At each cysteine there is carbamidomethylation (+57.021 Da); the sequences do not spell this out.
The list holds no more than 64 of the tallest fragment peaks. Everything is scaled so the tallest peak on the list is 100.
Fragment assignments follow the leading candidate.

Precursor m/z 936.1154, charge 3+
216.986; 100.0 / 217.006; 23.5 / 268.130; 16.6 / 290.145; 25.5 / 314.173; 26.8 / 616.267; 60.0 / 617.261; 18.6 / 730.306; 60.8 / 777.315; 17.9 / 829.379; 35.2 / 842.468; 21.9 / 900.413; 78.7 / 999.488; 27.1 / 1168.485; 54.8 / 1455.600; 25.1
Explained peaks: {"290.145": "y2", "314.173": "b3", "616.267": "y5", "730.306": "y6", "829.379": "y7", "842.468": "b8", "900.413": "y8", "999.488": "y9"}
ID: ALEVATTRPETM[Oxidation]FGDTAVAVNPNDDR
Confidence in the match: 90%
Modifications: oxidation on M12 | Calculated mass: 2805.3239 Da | Mass error: +0.2 ppm | Backbone bonds with an ion: 8 of 25 | Protein match: Valine--tRNA ligase (valS, Q8DSL1) | Taxon: Streptococcus mutans | Observed mass: 2805.324 Da | Stretches of unproven order: A1-E3, V4-R8, P9-A17, P22-D24, D25-R26

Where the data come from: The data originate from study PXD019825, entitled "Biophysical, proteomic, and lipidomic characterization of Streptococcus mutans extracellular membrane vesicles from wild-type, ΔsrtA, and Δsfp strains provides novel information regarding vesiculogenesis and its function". Source species: Streptococcus mutans serotype C. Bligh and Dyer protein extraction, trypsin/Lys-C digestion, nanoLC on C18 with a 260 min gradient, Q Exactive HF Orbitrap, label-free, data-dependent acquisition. Conditions of this sample: material: cytoplasmic membrane; medium: Terleckyj defined medium; genotype: sfp deletion. The proteins had been digested by trypsin. Acquired on Q Exactive HF.